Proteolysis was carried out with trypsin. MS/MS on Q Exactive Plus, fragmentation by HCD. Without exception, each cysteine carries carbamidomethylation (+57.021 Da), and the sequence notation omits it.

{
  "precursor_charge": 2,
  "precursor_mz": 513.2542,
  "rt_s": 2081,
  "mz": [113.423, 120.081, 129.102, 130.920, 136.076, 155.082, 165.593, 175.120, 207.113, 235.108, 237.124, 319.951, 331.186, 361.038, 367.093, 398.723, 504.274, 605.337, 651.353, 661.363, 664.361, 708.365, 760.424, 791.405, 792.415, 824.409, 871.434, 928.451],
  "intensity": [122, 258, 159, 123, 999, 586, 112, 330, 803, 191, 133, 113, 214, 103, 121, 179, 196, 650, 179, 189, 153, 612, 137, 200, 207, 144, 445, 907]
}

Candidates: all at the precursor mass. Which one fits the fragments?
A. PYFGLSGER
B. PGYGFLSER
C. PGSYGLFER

Candidate B. b and y ion matches: 2 for A, 7 for B and 4 for C.

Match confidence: 0.99
Assignments:
- 120.081: immonium F
- 136.076: immonium Y
- 155.082: b_2+
- 175.120: y_1+
- 504.274: y_4+
- 651.353: y_5+
- 708.365: y_6+
- 871.434: y_7+
- 928.451: y_8+